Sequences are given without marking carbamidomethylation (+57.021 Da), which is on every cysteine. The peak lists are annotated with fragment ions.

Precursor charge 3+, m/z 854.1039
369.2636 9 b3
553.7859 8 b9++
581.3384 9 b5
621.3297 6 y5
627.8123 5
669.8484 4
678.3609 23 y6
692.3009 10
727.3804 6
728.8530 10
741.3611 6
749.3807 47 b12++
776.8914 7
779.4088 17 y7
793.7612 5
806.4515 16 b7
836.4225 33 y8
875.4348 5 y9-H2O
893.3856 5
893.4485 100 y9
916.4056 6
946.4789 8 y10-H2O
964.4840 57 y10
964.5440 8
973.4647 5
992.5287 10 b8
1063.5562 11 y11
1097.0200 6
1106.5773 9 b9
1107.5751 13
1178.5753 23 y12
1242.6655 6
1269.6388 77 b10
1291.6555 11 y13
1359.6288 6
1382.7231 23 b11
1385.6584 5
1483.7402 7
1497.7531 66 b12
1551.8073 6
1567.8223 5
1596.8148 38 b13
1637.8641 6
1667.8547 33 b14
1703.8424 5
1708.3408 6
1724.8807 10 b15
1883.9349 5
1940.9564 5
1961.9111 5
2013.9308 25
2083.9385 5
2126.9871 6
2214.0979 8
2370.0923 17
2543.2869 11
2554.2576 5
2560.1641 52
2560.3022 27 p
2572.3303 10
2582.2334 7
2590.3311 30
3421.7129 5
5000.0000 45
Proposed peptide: IVRPDPQWNYIDVAGGTGDIAFR (99%)
Mods: none; Precursor error: +1.1 ppm; Share of listed intensity explained: 64%; Order taken from the database: I1-R3, P4-D5, P6-Q7, D19-R23

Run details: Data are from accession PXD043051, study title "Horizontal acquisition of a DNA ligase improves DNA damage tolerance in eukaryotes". The biological material was derived from Adineta vaga. Conditions of this sample: material: whole animal soluble protein extract. enzyme=trypsin. The instrument was timsTOF Pro.